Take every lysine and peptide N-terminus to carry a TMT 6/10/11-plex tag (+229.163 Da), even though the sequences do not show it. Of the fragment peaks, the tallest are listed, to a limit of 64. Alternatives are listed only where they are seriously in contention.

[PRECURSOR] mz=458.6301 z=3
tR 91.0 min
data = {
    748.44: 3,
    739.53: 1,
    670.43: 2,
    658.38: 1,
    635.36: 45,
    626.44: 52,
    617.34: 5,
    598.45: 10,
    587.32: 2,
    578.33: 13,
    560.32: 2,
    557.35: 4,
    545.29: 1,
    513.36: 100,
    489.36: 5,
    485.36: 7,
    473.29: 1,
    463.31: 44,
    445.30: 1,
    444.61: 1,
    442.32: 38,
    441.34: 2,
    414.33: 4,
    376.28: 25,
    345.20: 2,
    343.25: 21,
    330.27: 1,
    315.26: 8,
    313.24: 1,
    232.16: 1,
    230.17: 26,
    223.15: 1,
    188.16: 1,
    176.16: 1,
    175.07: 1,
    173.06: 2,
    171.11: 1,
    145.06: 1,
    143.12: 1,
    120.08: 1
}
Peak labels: 376.28 is y1 +K | 463.31 is y2 +S | 232.16 is y2(2+) | 578.33 is y3 +D | 635.36 is y4 +G | 748.44 is y5 +I | 343.25 is b1 +L | 442.32 is b2 +V | 513.36 is b3 +A | 626.44 is b4 +L | 739.53 is b5 +I | 445.30 is y2-H2O | 223.15 is y2-H2O(2+) | 560.32 is y3-H2O | 617.34 is y4-H2O | 315.26 is a1 | 414.33 is a2 | 485.36 is a3 | 598.45 is a4 | 143.12 is int(VA-CO) | 145.06 is int(GD-CO) | 171.11 is int(VA) | 173.06 is int(GD) | 230.17 is cleaved tag
Candidate peptides:
#1 LVALIGDSK (prob. 99%)
Modified residues: only the fixed ones; Elemental formula: C57[13C]8H114N12[15N]2O17; Observed mass: 1372.868 Da; Residues the ladder does not order: none

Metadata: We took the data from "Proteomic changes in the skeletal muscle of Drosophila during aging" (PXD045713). Organism(s): Drosophila melanogaster. Experimental condition: run type: fraction series; strain: w1118; material: thorax (skeletal muscle), male; mixed conditions: age 1 week and 8 weeks; fraction: 14. The protease used was trypsin. These are HCD spectra acquired on Orbitrap Fusion.